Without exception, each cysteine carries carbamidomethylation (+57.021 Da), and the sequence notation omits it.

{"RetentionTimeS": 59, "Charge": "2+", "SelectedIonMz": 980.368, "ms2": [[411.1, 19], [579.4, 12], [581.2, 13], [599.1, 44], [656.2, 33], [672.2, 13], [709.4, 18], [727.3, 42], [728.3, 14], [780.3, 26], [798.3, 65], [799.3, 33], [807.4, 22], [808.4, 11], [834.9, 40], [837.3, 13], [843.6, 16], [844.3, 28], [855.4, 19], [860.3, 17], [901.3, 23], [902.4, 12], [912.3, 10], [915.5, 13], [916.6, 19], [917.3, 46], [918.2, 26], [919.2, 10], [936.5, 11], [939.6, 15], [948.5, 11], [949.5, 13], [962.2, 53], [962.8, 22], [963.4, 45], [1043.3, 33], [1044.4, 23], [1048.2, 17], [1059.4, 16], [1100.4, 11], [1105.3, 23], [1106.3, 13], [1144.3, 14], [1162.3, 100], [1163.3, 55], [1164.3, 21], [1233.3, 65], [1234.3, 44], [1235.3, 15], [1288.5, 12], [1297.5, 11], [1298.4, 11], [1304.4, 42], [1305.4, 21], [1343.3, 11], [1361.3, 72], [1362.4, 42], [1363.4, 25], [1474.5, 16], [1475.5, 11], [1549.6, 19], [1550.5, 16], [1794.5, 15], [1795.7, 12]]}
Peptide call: SDAPDLGAAGGMGGMGGM[Oxidation]GGM[Oxidation]M, moderate, 80%; alternatively SDAPDLGAAGGMGGMGGM[Oxidation]GGMM[Oxidation], very weak, 15%
Neutral mass: 1958.721 Da
Annotated peaks under the best match: 1162.3 y13, 1361.3 y16, 1233.3 y14, 798.3 b9, 1163.3 y13 M+1, 917.3 y10, 599.1 b6, 1234.3 y14 M+1, 727.3 b8, 1362.4 y16 M+1, 1304.4 y15, 1043.3 b12, 656.2 b7, 799.3 b9 M+1, 918.2 y10 M+1, 780.3 b9-H2O, 1044.4 b12 M+1, 1105.3 y12, 1305.4 y15 M+1, 1549.6 b18, 411.1 y4, 855.4 b10, 1048.2 y11, 860.3 y9, 1550.5 b18 M+1, 1474.5 y17, 728.3 b8 M+1, 1144.3 y13-H2O, 1106.3 y12 M+1, 581.2 b6-H2O, 672.2 y7, 837.3 b10-H2O, 1288.5 b15, 1100.4 b13, 1475.5 y17 M+1, 912.3 b11

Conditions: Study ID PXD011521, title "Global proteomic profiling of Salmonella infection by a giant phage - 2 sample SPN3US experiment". Protease used: trypsin. Acquisition was done on LTQ Orbitrap Velos. Expect fragment mass errors of up to 0.5 m/z.